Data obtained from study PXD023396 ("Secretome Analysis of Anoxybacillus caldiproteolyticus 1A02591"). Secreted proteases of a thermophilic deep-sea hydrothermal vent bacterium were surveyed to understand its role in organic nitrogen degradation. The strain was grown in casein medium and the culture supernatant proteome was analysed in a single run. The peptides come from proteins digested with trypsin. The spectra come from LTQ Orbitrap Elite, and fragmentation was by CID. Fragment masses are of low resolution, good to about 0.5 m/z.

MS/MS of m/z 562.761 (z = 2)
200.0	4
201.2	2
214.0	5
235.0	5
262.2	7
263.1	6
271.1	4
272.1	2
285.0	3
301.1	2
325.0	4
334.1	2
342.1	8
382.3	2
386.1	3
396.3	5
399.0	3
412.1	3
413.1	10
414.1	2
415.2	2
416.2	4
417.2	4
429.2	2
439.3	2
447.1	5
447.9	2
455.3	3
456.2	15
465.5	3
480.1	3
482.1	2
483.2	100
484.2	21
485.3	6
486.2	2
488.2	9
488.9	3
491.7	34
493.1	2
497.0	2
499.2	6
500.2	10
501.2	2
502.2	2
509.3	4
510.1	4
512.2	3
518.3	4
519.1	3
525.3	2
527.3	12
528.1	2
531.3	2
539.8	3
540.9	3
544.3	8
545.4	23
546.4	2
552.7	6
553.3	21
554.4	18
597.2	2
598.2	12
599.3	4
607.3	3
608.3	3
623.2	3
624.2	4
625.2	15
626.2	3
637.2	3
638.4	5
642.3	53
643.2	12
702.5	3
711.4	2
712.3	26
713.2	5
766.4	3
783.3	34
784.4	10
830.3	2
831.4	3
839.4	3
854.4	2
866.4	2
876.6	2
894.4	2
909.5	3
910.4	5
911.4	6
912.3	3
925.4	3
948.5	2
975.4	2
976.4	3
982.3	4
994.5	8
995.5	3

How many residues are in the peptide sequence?
11 amino acid residues.

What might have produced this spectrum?
AAAQANDPHVM
Assignment confidence: 99%

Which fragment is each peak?
214.0 is b3 | 342.1 is b4 | 386.1 is y3 | 413.1 is b5 | 414.1 is b5+i | 456.2 is y8(2+) | 483.2 is y4 | 484.2 is y4+i | 488.2 is b10(2+) | 491.7 is y9(2+) | 509.3 is b6-18 | 527.3 is b6 | 528.1 is b6+i | 598.2 is y5 | 599.3 is y5+i | 624.2 is b7-18 | 625.2 is b7-17 | 626.2 is b7-17+i | 642.3 is b7 | 643.2 is b7+i | 712.3 is y6 | 713.2 is y6+i | 783.3 is y7 | 784.4 is y7+i | 911.4 is y8 | 912.3 is y8+i | 975.4 is b10 | 982.3 is y9

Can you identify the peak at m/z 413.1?
Peak at m/z 413.1, assigned b5: the first 5 residues (AAAQA), charge 1+.

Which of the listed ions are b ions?
b3, b4, b5, b6, b7 and b10.

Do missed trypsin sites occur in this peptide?
No.